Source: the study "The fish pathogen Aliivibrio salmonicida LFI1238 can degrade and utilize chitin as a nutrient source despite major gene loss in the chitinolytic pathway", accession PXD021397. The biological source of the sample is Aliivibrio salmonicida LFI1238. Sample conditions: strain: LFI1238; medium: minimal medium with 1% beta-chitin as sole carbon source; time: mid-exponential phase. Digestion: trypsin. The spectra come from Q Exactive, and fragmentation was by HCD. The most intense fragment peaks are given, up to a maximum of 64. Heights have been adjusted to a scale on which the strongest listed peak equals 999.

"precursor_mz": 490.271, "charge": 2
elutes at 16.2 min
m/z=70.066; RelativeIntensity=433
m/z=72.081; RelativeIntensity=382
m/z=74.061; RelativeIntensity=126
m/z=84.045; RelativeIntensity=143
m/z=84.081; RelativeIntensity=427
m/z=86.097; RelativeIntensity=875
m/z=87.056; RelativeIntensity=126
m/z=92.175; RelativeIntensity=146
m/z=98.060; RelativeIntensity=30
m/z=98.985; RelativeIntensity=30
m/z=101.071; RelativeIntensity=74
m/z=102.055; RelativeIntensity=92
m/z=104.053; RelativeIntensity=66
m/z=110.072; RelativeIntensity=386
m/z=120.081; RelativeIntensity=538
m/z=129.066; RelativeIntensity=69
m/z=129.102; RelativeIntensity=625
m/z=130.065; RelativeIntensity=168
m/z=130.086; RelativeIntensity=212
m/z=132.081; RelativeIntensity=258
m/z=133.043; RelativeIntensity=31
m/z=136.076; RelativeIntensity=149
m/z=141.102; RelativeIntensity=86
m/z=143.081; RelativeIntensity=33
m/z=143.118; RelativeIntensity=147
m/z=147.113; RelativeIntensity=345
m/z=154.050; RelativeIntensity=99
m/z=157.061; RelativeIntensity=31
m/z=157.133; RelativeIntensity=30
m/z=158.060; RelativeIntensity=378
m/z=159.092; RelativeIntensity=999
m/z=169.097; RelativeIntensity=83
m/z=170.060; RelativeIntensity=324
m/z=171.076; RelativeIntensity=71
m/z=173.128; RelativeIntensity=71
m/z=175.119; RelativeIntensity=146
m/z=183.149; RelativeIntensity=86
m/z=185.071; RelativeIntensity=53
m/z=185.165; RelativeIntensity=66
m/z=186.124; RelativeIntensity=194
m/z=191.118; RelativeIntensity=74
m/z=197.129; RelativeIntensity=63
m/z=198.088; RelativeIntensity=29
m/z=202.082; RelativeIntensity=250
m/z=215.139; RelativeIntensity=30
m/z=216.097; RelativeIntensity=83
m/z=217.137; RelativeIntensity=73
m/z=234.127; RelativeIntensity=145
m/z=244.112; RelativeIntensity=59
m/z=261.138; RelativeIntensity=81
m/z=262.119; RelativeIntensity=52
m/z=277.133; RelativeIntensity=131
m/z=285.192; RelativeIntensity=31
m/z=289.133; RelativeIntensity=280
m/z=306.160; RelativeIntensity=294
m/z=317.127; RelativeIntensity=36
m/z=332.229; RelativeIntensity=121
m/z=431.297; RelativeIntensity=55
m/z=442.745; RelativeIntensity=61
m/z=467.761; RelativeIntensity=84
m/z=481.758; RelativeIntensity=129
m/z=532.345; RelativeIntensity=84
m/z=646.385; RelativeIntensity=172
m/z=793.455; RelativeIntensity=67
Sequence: WFNTVGKK - secure
Calculated mass: 978.5287 Da
Intensity explained: 43%
Bonds covered: 6 of 7
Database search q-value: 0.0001
From protein: Lipoprotein (VSAL_II0370, B6EQZ4)
Residues: 71-78
Measured neutral mass: 978.527 Da
Residues the ladder does not order: G6-K7
Fragment ions: 72.081 (V immonium), 74.061 (T immonium), 84.081 (K-17 immonium), 87.056 (N immonium), 120.081 (F immonium), 129.102 (y(1)-18), 130.086 (y(1)-17), 147.113 (y(1)), 159.092 (W immonium), 285.192 (int(VGK)), 306.160 (a(2)), 332.229 (y(3)), 431.297 (y(4)), 481.758 (precursor-17^2+), 532.345 (y(5)), 646.385 (y(6)), 793.455 (y(7))